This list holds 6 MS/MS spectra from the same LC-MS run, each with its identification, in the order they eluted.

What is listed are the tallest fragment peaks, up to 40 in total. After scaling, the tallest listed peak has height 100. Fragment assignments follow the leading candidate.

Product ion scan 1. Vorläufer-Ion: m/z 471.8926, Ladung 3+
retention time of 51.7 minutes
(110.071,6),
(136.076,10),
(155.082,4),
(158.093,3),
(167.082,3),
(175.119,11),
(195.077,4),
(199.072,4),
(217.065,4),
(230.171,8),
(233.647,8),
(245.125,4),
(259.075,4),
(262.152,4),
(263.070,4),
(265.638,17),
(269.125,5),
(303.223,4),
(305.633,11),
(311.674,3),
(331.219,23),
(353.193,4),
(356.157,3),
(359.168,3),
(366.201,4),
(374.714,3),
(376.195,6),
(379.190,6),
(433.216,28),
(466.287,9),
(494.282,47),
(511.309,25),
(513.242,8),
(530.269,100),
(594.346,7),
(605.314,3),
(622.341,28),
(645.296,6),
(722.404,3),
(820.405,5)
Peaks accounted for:
| m/z | ion |
|---|---|
| 530.269 | y5 |
| 494.282 | b2 |
| 433.216 | y4 |
| 622.341 | b3 |
| 331.219 | b1 |
| 265.638 | y5^2 |
| 175.119 | y1 |
| 136.076 | Y immonium |
| 466.287 | a2 |
| 230.171 | intact tag |
| 513.242 | y5-17 |
| 594.346 | a3 |
| 376.195 | y3 |
| 645.296 | y6 |
| 820.405 | b5-64 |
| 269.125 | internal-PGN |
| 303.223 | a1 |
| 262.152 | y2 |
| 263.070 | internal-M[+15.9949]D |
| 245.125 | y2-17 |
| 155.082 | internal-PG |
| 605.314 | b3-17 |
| 356.157 | internal-PGNS |
| 158.093 | y1-17 |
| 359.168 | y3-17 |
Proposed peptide: [+229.1629]-TYQM[+15.9949]DPGNSR
How sure: very high
Also possible: none close
Cleavages seen: 9 of 9

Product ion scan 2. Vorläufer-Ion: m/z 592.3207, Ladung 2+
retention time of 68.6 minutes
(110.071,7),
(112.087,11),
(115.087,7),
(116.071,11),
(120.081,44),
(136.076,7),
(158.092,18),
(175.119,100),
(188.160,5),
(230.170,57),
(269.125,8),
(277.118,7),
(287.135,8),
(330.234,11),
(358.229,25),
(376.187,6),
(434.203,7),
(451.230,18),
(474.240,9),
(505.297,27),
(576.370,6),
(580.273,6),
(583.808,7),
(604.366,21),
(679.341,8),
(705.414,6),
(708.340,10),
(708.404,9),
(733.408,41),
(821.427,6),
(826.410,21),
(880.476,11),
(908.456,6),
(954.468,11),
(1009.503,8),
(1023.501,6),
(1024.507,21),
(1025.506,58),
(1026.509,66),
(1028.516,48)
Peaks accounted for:
| m/z | ion |
|---|---|
| 175.119 | y1 |
| 230.170 | intact tag |
| 120.081 | F immonium |
| 733.408 | b4 |
| 505.297 | b2 |
| 358.229 | b1 |
| 826.410 | y6 |
| 604.366 | b3 |
| 451.230 | y3 |
| 158.092 | y1-17 |
| 112.087 | R-17 immonium |
| 330.234 | a1 |
| 880.476 | b5 |
| 287.135 | y2-17 |
| 679.341 | y5 |
| 277.118 | internal-EF |
| 583.808 | parent-17^2 |
| 434.203 | y3-17 |
| 376.187 | internal-FVE |
| 576.370 | a3 |
| 705.414 | a4 |
| 580.273 | y4 |
Proposed peptide: [+229.1629]-QFVEFER
How sure: very high
Also possible: none close
Cleavages seen: 6 of 6
Likely also present: [+229.1629]-EDFSLSVR, 2+, precursor 591.32. Ions: b2 474.240, b4 708.340, y6 708.404, b5 821.427, b6 908.456

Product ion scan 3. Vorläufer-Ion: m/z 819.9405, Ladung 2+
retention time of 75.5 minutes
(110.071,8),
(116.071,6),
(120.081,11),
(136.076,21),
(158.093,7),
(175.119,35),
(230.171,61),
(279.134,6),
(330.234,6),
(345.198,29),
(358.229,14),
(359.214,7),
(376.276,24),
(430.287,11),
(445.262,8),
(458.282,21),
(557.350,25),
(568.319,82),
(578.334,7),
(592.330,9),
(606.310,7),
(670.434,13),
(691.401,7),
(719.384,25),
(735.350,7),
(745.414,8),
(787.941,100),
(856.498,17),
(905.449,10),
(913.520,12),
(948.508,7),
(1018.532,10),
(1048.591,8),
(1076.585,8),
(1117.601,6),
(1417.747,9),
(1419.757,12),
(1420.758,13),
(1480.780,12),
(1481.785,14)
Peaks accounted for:
| m/z | ion |
|---|---|
| 787.941 | parent-64^2 |
| 230.171 | intact tag |
| 175.119 | y1 |
| 345.198 | b1 |
| 557.350 | b3 |
| 719.384 | y6-64 |
| 136.076 | Y immonium |
| 458.282 | b2 |
| 856.498 | b6 |
| 670.434 | b4 |
| 913.520 | b7 |
| 430.287 | a2 |
| 1018.532 | y9-64 |
| 905.449 | y8-64 |
| 1076.585 | b8 |
| 1048.591 | a8 |
| 158.093 | y1-17 |
| 1117.601 | y10-64 |
Proposed peptide: [+229.1629]-DLVIADGYLQM[+15.9949]R
How sure: very high
Also possible: none close
Cleavages seen: 8 of 11
Likely also present: [+229.1629]-QSFVQELSDK[+229.1629], 2+, precursor 819.96. Ions: y1 376.276, b2 445.262, y3 578.334, b3 592.330, b4 691.401, b6 948.508

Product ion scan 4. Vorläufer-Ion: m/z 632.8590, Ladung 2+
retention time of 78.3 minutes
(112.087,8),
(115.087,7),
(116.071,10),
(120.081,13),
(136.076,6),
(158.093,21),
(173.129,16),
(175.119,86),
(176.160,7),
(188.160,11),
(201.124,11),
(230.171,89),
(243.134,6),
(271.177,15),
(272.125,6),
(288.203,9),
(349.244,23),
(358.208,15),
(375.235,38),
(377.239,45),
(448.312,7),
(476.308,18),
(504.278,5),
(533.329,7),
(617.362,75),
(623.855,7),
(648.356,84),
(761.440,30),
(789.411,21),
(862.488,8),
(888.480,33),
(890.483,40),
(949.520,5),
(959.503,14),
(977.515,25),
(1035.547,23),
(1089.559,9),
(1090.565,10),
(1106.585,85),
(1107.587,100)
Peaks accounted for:
| m/z | ion |
|---|---|
| 230.171 | intact tag |
| 175.119 | y1 |
| 648.356 | b4 |
| 617.362 | y5 |
| 377.239 | b1 |
| 890.483 | b6 |
| 375.235 | y3 |
| 888.480 | y8 |
| 761.440 | b5 |
| 977.515 | b7 |
| 349.244 | a1 |
| 158.093 | y1-17 |
| 789.411 | y7 |
| 476.308 | b2 |
| 173.129 | internal-SL-28 |
| 358.208 | y3-17 |
| 271.177 | y2-17 |
| 959.503 | b7-18 |
| 120.081 | F immonium |
| 201.124 | internal-SL |
| 288.203 | y2 |
| 112.087 | R-17 immonium |
| 862.488 | a6 |
| 623.855 | parent-18^2 |
| 448.312 | a2 |
| 533.329 | b3 |
| 272.125 | internal-VGD |
| 243.134 | internal-LE |
| 504.278 | y4 |
| 949.520 | a7 |
Proposed peptide: [+229.1629]-FVGDLESLR
How sure: very high
Also possible: none close
Cleavages seen: 8 of 8

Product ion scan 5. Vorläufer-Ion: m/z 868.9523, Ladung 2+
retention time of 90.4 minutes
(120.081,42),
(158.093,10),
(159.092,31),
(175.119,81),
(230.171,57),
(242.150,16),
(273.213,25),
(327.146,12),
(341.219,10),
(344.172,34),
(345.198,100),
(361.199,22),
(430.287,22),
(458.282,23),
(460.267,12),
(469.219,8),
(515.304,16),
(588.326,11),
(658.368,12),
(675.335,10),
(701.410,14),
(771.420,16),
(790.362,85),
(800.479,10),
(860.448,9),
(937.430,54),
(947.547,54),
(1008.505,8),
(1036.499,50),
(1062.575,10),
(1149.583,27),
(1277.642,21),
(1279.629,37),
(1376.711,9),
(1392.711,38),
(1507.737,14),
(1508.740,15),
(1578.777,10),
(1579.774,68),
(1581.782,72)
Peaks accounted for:
| m/z | ion |
|---|---|
| 345.198 | b1 |
| 790.362 | b5 |
| 175.119 | y1 |
| 230.171 | intact tag |
| 937.430 | b6 |
| 947.547 | y7 |
| 1036.499 | b7 |
| 120.081 | F immonium |
| 1392.711 | y11 |
| 1279.629 | y10 |
| 344.172 | y2-17 |
| 159.092 | W immonium |
| 1149.583 | b8 |
| 458.282 | b2 |
| 361.199 | y2 |
| 430.287 | a2 |
| 1277.642 | b9 |
| 515.304 | b3 |
| 242.150 | internal-LQ |
| 701.410 | y5 |
| 460.267 | y3 |
| 588.326 | y4 |
| 675.335 | b4 |
| 1062.575 | y8 |
| 158.093 | y1-17 |
| 800.479 | y6 |
| 341.219 | internal-VLQ |
| 860.448 | parent-17^2 |
| 1376.711 | b10 |
| 1008.505 | a7 |
Proposed peptide: [+229.1629]-DLGC[+57.0215]DFVLQVWR
How sure: very high
Also possible: none close
Cleavages seen: 11 of 11

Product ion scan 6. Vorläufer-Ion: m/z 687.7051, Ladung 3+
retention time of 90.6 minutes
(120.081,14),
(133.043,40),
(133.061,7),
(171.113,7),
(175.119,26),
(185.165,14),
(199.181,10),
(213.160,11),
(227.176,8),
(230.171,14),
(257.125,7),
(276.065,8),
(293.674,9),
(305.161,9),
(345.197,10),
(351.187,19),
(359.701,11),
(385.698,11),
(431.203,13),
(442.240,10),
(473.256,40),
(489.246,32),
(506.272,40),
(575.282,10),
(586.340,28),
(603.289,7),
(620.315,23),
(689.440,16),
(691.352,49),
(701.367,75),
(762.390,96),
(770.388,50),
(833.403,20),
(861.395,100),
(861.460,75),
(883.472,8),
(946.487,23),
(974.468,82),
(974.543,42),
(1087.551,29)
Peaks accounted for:
| m/z | ion |
|---|---|
| 861.395 | b5 |
| 762.390 | y7 |
| 701.367 | b4 |
| 861.460 | y8 |
| 691.352 | y6 |
| 974.543 | y9 |
| 473.256 | b2 |
| 133.043 | C(cam) immonium |
| 506.272 | y4 |
| 489.246 | y4-17 |
| 586.340 | b3 |
| 175.119 | y1 |
| 620.315 | y5 |
| 833.403 | a5 |
| 230.171 | intact tag |
| 120.081 | F immonium |
| 185.165 | internal-LV-28 |
| 213.160 | internal-LV |
| 199.181 | internal-LI-28 |
| 345.197 | b1 |
| 305.161 | y2-17 |
| 227.176 | internal-LI |
| 276.065 | internal-DC[+57.0215] |
| 257.125 | internal-AAN |
| 603.289 | y5-17 |
| 171.113 | internal-VA |
Proposed peptide: [+229.1629]-DQIDC[+57.0215]LILVAANPSFR
How sure: very high
Also possible: none close
Cleavages seen: 12 of 15

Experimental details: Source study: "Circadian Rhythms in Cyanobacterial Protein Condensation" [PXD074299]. Sample origin: Synechococcus elongatus PCC 7942 = FACHB-805. Pellet and supernatant proteins chloroform-methanol extracted, trypsin digested, TMT labelled and fractionated; nano C18 Reprosil column, 180 min ACN gradient, Orbitrap Fusion Lumos DDA top20 HCD. Experimental condition: strain: PCC 7942; time: dawn; extract: soluble supernatant fraction. The enzyme used for digestion was trypsin. Fragmentation: HCD; instrument: Orbitrap Fusion Lumos.